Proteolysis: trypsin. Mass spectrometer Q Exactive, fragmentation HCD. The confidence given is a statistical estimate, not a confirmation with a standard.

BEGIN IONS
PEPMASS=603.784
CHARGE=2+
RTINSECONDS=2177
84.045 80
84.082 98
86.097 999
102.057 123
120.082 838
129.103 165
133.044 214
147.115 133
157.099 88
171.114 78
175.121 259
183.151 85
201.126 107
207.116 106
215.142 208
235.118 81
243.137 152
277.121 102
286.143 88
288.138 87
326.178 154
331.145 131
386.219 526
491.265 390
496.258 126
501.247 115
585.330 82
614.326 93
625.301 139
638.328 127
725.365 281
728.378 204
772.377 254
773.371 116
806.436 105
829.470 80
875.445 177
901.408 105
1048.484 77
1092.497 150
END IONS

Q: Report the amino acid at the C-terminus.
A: Arginine, R.

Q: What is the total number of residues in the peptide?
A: 10 amino acid residues.

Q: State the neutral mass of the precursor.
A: It comes to 1205.553 Da, via (m/z − 1.00728) × 2.

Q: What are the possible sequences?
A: GTFEFEYASR [0.99]

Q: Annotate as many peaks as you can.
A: [(84.045, "Imm-E-H2O"), (102.057, "Imm-E"), (120.082, "Imm-F"), (175.121, "y1"), (288.138, "b3-H2O"), (496.258, "y4"), (625.301, "y5"), (772.377, "y6"), (901.408, "y7"), (1048.484, "y8")]

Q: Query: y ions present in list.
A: y1, y4, y5, y6, y7 and y8.

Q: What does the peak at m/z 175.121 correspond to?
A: m/z 175.121 is labelled y1, which refers to the last residue (R), charge 1+.

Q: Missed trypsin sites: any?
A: Missed sites: 0.

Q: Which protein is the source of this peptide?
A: Paraspeckle component 1 (PSPC1, Q8WXF1), residues 269 to 278.